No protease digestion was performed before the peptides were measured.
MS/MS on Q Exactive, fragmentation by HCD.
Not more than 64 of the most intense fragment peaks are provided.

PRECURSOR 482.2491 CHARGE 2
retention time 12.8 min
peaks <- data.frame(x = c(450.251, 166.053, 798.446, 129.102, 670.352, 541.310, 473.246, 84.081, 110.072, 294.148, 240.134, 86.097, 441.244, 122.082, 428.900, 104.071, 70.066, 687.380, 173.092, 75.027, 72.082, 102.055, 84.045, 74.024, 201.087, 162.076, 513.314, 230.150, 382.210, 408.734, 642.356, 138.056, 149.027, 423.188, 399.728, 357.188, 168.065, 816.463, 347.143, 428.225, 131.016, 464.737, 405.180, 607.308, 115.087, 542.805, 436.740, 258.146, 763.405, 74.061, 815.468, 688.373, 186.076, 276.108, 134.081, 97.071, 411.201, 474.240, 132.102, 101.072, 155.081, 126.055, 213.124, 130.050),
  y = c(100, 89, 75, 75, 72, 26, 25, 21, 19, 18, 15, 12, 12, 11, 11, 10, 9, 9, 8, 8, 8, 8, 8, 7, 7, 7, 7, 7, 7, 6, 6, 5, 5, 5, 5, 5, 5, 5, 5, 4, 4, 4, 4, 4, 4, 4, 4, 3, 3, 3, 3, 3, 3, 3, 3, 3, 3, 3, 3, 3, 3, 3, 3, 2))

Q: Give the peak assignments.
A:
166.053  y1 +M(ox)
294.148  y2 +K
423.188  y3 +E
607.308  y5 +AI
382.210  y6++ +R
201.087  b2 +AE
357.188  b3 +R
428.225  b4 +A
541.310  b5 +I
670.352  b6 +E
798.446  b7 +K
399.728  b7++
230.150  y2-CH4SO
405.180  y3-H2O
411.201  b4-NH3
173.092  a2
513.314  a5
642.356  a6
450.251  parent-CH4SO++
473.246  parent-H2O++
240.134  internal EK-H2O
258.146  internal EK
84.045  imm. E-H2O
84.081  imm. K-NH3
86.097  imm. L/I
102.055  imm. E

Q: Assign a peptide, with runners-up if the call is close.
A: AERAIEKM(ox)
Est. probability: 0.99